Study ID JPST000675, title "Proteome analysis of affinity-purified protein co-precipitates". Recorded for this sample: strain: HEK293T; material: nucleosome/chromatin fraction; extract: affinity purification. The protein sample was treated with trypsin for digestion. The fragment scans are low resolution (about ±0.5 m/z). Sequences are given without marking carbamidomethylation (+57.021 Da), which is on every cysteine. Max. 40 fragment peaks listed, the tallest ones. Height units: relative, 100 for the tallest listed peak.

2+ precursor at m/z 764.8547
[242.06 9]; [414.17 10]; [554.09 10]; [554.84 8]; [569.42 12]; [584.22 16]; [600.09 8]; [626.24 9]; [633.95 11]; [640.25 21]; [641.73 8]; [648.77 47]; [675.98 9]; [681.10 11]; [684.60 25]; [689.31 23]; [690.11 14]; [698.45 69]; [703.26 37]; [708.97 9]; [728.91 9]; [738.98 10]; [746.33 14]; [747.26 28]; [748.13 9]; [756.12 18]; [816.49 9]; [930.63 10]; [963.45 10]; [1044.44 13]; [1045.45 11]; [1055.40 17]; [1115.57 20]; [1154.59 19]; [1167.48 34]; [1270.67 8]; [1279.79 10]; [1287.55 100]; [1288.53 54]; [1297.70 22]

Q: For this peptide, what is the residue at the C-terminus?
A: Residue: aspartate (D).

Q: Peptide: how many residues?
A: It has 14 residues.

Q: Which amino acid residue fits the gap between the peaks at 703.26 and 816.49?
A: gap=113.23; residue=leucine or isoleucine (L/I); residue mass=113.08

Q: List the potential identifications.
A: LQGDANNLHGFEVD
Posterior probability: 99%

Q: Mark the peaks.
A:
mz,ion
242.06,b2
414.17,b4
584.22,b11²⁺
648.77,b12²⁺
698.45,b13²⁺
703.26,y6
756.12,prec-H2O²⁺
816.49,y7
963.45,b9
1044.44,y9
1115.57,y10
1167.48,b11
1270.67,y12-NH3
1287.55,y12
1288.53,y12 iso1